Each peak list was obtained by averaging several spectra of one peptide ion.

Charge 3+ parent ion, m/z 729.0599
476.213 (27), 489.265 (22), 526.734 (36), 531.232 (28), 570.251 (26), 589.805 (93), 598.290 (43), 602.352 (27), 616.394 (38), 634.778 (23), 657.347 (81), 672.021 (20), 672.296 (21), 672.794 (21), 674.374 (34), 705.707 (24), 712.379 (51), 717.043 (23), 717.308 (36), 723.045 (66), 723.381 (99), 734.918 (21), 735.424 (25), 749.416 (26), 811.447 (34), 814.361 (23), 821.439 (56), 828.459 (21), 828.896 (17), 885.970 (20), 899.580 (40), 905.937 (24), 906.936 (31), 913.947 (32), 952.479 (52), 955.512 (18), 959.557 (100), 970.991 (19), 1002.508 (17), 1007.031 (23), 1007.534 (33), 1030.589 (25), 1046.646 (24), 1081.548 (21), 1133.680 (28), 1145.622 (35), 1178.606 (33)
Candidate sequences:
* ATDKDWPHTSFGILSLGLVK 0.99
Mods: none | Molecular formula: C101H157N25O29 | Theoretical neutral mass: 2184.1579 Da | Matched intensity: 42% | Order taken from the database: A1-T2, D3-D5, L16-G17, L18-K20
What each peak is:
476.213 27 b8++
489.265 22 none
526.734 36 b9++
531.232 28 b5+
570.251 26 b10++
589.805 93 none
598.290 43 none
602.352 27 none
616.394 38 y6+
634.778 23 b11-H2O++
657.347 81 none
672.021 20 none
672.296 21 b12++
672.794 21 b12++ isotope
674.374 34 none
705.707 24 none
712.379 51 none
717.043 23 none
717.308 36 b6+
723.045 66 precursor-H2O+++
723.381 99 precursor-NH3+++
734.918 21 y14++
735.424 25 y14++ isotope
749.416 26 none
811.447 34 none
814.361 23 b7+
821.439 56 none
828.459 21 none
828.896 17 b15++
885.970 20 none
899.580 40 y9+
905.937 24 none
906.936 31 none
913.947 32 b17++
952.479 52 none
955.512 18 none
959.557 100 none
970.991 19 none
1002.508 17 none
1007.031 23 y18++
1007.534 33 y18++ isotope
1030.589 25 none
1046.646 24 y10+
1081.548 21 none
1133.680 28 y11+
1145.622 35 none
1178.606 33 none

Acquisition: Taxonomy: Zea mays. MS2 fragmentation method: CID.